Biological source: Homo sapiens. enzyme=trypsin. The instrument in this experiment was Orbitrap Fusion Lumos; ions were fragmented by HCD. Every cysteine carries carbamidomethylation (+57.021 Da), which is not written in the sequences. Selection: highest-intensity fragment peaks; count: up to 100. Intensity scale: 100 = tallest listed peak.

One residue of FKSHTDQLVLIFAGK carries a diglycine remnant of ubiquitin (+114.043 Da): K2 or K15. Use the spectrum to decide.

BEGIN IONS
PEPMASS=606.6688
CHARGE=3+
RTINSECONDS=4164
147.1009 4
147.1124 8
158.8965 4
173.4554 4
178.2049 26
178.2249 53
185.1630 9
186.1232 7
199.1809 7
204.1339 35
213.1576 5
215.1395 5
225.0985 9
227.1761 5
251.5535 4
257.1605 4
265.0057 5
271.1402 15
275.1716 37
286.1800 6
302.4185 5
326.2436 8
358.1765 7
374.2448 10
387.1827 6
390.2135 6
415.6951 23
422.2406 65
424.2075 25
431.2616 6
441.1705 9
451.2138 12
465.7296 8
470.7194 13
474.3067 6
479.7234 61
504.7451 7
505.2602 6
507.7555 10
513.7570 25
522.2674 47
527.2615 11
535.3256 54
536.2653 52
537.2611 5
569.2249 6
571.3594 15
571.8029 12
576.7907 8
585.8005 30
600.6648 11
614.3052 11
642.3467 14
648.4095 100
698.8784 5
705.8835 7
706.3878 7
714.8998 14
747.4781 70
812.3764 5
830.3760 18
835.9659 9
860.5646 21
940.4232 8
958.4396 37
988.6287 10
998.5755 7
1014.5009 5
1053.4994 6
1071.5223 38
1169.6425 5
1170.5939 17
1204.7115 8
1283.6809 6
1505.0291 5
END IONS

The answer is K2, corresponding to FK[GG]SHTDQLVLIFAGK. With the modification on K2 there is a fit to y4 at 422.2406, y6 at 648.4095 and y7 at 747.4781; with it on K15 there is not.

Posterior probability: 99%
Marked peaks: y1 = 147.1124, y2-H2O = 186.1232, int(LI-CO) = 199.1809, y2 = 204.1339, int(SH) = 225.0985, int(LI) = 227.1761, y3-H2O = 257.1605, y3 = 275.1716, int(LVL) = 326.2436, b5++ = 358.1765, y7++ = 374.2448, b2 = 390.2135, b6++ = 415.6951, y4 = 422.2406, int(SHTD) = 441.1705, b7-H2O++ = 470.7194, b7++ = 479.7234, b8-H2O++ = 527.2615, y5 = 535.3256, b8++ = 536.2653, b9-H2O++ = 576.7907, b9++ = 585.8005, precursor-H2O+++ = 600.6648, b4 = 614.3052, b10++ = 642.3467, y6 = 648.4095, b11++ = 698.8784, y13-H2O++ = 705.8835, y13-NH3++ = 706.3878, y13++ = 714.8998, y7 = 747.4781, b6-H2O = 812.3764, b6 = 830.3760, y14++ = 835.9659, y8 = 860.5646, b7-H2O = 940.4232, b7 = 958.4396, y9 = 988.6287, b8-H2O = 1053.4994, b8 = 1071.5223, b9 = 1170.5939, y11 = 1204.7115, b10 = 1283.6809